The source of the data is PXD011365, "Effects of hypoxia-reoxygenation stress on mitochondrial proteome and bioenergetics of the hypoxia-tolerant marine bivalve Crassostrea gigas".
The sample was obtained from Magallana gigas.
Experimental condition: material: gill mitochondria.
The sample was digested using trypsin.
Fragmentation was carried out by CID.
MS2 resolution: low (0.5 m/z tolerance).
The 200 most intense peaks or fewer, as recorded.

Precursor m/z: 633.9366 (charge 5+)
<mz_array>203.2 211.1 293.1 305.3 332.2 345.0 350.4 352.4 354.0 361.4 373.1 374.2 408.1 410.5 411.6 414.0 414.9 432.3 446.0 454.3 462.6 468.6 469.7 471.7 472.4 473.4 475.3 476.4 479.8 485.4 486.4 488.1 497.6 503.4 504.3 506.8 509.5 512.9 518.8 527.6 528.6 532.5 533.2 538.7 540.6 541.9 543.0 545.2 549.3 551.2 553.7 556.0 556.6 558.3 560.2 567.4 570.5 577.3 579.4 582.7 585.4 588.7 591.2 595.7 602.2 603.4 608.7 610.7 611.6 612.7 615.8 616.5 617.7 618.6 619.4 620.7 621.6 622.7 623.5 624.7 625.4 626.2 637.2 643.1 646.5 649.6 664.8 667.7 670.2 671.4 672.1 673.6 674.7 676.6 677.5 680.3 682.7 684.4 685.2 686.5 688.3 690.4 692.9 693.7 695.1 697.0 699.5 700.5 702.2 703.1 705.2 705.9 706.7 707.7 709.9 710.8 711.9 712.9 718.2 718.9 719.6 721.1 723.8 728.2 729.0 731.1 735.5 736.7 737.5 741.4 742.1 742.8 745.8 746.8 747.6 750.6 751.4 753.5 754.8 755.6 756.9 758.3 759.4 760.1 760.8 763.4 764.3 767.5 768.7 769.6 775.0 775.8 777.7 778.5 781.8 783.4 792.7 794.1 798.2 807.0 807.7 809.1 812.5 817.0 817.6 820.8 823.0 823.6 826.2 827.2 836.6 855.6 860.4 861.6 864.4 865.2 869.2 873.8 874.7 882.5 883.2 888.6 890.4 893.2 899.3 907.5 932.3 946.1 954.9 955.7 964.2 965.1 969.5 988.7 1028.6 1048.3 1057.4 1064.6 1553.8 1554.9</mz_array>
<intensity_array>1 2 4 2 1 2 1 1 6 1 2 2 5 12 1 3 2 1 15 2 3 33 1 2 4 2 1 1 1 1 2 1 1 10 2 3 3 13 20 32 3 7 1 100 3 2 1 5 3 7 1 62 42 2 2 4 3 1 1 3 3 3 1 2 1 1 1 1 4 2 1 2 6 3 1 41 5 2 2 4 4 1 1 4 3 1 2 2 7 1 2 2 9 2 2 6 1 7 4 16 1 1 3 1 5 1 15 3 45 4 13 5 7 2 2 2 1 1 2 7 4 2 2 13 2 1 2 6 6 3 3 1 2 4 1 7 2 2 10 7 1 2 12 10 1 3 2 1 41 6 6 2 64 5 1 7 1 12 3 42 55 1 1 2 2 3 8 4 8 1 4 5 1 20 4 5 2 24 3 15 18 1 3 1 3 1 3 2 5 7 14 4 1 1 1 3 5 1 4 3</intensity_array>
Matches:
1) TTGIVLDSGDGVTHTVPIYEGYALPHAILR 0.75
2) TTGIVLDSGDGVTHTVPIYEGYALPHAIIR 0.25
Measured neutral mass: 3164.647 Da
Annotated peaks for the leading candidate:
410.5 → y7++
890.4 → y8
446.0 → y8++
527.6 → y9++
556.0 → y10++
620.7 → y11++
702.2 → y12++
807.0 → y14++
794.1 → y22+++
823.0 → y23+++
373.1 → b4
585.4 → b6
728.2 → b15++
1553.8 → b16
777.7 → b16++
826.2 → b17++
882.5 → b18++
964.2 → b19++
759.4 → a8
1554.9 → b16 isotope